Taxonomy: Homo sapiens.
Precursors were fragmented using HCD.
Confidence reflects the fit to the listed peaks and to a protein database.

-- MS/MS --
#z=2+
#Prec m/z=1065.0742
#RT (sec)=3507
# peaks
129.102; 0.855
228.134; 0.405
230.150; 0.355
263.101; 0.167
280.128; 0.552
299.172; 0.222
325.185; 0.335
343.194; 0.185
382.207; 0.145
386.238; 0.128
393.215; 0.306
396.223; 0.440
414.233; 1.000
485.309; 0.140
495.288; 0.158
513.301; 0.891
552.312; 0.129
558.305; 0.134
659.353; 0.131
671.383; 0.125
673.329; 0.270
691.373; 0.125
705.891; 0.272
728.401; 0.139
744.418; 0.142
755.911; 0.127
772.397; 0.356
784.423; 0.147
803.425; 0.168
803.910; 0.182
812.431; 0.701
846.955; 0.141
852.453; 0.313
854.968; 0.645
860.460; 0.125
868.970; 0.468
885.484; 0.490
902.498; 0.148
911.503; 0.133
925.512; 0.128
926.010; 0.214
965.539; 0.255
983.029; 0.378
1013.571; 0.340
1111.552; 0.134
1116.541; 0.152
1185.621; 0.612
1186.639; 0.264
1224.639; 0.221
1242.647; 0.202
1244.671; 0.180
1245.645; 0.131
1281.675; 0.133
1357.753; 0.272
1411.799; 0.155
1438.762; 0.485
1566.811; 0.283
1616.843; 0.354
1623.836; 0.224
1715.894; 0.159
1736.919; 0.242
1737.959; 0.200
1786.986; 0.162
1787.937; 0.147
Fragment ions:
ion	m/z
y(2)	280.128
y(3)	393.215
y(6)	691.373
y(12)	1244.671
y(13)	1357.753
y(15)	1616.843
y(16)	1715.894
b(3)	343.194
b(4)	414.233
b(5)	513.301
b(6)	673.329
b(7)	772.397
b(8)	885.484
b(9)	1013.571
b(11)	1185.621
b(12)	1242.647
b(14)	1438.762
b(15)	1566.811
b(16)	1623.836
b(16)^2+	812.431
b(17)	1736.919
b(17)^2+	868.970
b(18)^2+	925.512
y(2)-NH3	263.101
b(3)-H2O	325.185
b(4)-H2O	396.223
b(5)-H2O	495.288
b(12)-H2O	1224.639
b(16)-H2O^2+	803.425
b(16)-NH3^2+	803.910
b(17)-NH3^2+	860.460
a(4)	386.238
a(5)	485.309
internal-VQ	228.134
internal-TK	230.150
internal-QGI	299.172
internal-GPVQ	382.207
b(18)^2+ isotope	926.010
Leading candidate: (ac)-ATKAVC(cam)VLKGDGPVQGIINF
Reliability: secure, 99%
Mods: acetylation on the N-terminus and carbamidomethylation on C6 | Intensity explained: 68% | Backbone bonds with an ion: 14 of 19 | Protein match: Superoxide dismutase [Cu-Zn] (SOD1, P00441) | Position in protein: 2-21 | Organism: Homo sapiens | Measured neutral mass: 2128.134 Da